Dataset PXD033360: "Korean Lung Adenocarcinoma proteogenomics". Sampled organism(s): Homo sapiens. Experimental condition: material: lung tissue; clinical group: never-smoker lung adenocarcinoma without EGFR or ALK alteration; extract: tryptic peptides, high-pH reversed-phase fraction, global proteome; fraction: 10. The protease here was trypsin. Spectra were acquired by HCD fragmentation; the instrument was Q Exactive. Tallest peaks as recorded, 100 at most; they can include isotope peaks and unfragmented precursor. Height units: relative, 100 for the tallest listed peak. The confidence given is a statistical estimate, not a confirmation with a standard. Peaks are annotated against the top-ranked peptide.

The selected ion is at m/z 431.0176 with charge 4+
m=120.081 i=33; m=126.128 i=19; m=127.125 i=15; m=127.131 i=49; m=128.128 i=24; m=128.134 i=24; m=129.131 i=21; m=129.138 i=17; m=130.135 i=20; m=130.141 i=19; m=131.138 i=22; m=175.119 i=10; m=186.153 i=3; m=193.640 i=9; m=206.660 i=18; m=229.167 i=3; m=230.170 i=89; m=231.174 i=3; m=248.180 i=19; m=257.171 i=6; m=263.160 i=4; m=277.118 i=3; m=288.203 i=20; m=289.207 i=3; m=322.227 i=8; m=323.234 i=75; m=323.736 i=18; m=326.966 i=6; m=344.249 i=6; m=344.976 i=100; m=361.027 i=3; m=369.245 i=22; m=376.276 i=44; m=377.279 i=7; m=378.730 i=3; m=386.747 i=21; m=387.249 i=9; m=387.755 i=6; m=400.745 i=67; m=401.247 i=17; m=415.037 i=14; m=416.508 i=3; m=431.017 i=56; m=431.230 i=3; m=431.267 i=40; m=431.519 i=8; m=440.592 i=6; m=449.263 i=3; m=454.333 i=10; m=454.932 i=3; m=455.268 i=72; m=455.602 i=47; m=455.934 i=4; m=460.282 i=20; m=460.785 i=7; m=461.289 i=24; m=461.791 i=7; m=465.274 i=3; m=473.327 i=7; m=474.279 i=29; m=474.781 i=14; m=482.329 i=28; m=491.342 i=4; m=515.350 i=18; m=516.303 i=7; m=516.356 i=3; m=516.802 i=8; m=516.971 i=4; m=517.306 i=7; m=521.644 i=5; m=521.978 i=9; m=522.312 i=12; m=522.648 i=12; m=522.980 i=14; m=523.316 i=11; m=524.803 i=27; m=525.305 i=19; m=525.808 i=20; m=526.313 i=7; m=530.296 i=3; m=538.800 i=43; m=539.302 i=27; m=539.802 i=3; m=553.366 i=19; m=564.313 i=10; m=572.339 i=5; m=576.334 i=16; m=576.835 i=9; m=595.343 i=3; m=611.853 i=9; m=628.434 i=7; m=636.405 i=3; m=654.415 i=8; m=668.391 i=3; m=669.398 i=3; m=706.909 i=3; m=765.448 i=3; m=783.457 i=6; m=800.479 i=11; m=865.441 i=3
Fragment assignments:
120.081 → F immonium
126.128 → reporter ion
127.125 → reporter ion
127.131 → reporter ion
128.128 → reporter ion
128.134 → reporter ion
129.131 → reporter ion
129.138 → reporter ion
130.135 → reporter ion
130.141 → reporter ion
131.138 → reporter ion
193.640 → b1^2
230.170 → tag ion
231.174 → tag ion+i
277.118 → internal-EF
323.234 → y3^2
323.736 → y3^2+i
376.276 → y1
377.279 → y1+i
400.745 → b5^2
401.247 → b5^2+i
431.017 → prec^4
431.267 → prec^4+i
431.519 → prec^4+2i
449.263 → b9^3
461.289 → y5^2
461.791 → y5^2+i
465.274 → b6-18^2
474.279 → b6^2
474.781 → b6^2+i
482.329 → b2-17
515.350 → y2-17
516.356 → y2-17+i
516.802 → y6-18^2
517.306 → y6-18^2+i
538.800 → b7^2
539.302 → b7^2+i
539.802 → b7^2+2i
553.366 → b3-17
576.334 → y7^2
576.835 → y7^2+i
595.343 → b8^2
611.853 → y8^2
628.434 → y3-17
654.415 → b4-17
668.391 → y9^2
783.457 → b5-17
800.479 → b5
ID: (tmt)-RLATEFELRK(tmt)
Confidence: very high, 99%
Close rivals: none found
Modified residues: a TMT 6/10/11-plex tag on the N-terminus and a TMT 6/10/11-plex tag on K10; Intensity explained: 61%; Bond coverage: 8 of 9; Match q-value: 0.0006; From protein: CCR4-NOT transcription complex subunit 1 (CNOT1, A5YKK6); Organism: Homo sapiens; Observed mass: 1720.041 Da